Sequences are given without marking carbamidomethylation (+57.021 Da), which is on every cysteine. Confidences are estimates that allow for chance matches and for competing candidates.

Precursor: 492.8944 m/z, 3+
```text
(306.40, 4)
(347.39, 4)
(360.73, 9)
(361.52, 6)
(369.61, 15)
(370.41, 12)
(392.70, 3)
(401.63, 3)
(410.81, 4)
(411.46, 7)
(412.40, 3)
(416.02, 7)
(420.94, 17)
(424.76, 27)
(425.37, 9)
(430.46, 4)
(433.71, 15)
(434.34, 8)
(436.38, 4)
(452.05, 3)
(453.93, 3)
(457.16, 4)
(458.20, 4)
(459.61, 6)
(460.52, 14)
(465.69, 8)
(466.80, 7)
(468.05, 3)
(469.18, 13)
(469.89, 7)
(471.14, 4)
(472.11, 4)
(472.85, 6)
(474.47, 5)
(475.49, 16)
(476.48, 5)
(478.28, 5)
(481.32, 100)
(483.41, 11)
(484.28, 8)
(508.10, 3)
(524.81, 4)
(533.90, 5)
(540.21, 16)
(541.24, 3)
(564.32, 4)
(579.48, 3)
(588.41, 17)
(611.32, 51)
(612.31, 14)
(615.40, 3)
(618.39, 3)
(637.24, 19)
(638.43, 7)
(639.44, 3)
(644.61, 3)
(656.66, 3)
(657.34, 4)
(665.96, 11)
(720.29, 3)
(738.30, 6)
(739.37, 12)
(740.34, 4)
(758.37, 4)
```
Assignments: y4 = 540.21, y5 = 611.32, y6 = 739.37, y7^2+ = 420.94, b5 = 637.24, b6 = 738.30, b6^2+ = 369.61, b7^2+ = 433.71, b8^2+ = 469.18, b6-H2O^2+ = 360.73, b7-H2O^2+ = 424.76, b11^2+ or y11-H2O^2+ = 665.96, y4 isotope = 541.24, y5 isotope = 612.31, b5 isotope = 638.43, y6 isotope = 740.34
Hits:
1) KMM[Oxidation]TETQAEYTK [0.55]
2) KM[Oxidation]MTETQAEYTK [0.45]
Too few site-determining ions to place the modification firmly.
Precursor neutral mass: 1475.661 Da

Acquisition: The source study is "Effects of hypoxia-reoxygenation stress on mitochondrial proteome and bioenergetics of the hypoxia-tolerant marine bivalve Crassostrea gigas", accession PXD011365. Biological source: Magallana gigas. Sample details: material: gill mitochondria; extract: phosphoprotein-enriched mitochondrial proteins. Peptides were produced with trypsin as the protease. Low-resolution MS/MS; allow 0.5 m/z on fragment masses.